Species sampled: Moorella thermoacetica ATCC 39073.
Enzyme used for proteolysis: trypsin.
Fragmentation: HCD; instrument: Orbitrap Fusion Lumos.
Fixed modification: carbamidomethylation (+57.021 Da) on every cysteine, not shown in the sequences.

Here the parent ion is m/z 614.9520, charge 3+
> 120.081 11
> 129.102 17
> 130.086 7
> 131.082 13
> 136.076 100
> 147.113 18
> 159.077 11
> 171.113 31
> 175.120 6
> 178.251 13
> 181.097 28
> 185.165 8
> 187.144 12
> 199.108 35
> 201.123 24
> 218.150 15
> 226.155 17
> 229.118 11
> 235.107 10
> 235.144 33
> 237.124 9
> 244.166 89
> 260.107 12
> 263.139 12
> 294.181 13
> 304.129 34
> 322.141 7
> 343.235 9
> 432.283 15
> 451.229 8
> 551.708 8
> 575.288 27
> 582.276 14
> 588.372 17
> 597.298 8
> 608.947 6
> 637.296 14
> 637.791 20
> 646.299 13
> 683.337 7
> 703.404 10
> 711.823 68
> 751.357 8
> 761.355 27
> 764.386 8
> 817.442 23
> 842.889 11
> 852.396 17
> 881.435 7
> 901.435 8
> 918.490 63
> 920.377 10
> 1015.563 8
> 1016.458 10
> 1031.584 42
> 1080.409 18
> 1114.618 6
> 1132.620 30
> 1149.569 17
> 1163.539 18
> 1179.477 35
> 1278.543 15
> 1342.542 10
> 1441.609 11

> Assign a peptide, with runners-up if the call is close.
GTYVMQFDHYEEVPK, probability 99%

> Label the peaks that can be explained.
147.113 y1 +K, 244.166 y2 +P, 343.235 y3 +V, 764.386 y6 +YEE, 901.435 y7 +H, 451.229 y7²⁺, 1016.458 y8 +D, 1163.539 y9 +F, 582.276 y9²⁺, 646.299 y10²⁺ +Q, 711.823 y11²⁺ +M, 761.355 y12²⁺ +V, 842.889 y13²⁺ +Y, 159.077 b2 +GT, 322.141 b3 +Y, 129.102 y1-H2O, 130.086 y1-NH3, 226.155 y2-H2O, 637.296 y10-H2O²⁺, 637.791 y10-NH3²⁺, 304.129 b3-H2O, 131.082 a2, 608.947 precursor-H2O³⁺, 201.123 int(EV-CO), 229.118 int(EV), 235.144 int(YV-CO), 260.107 int(MQ), 263.139 int(YV), 120.081 F immonium, 136.076 Y immonium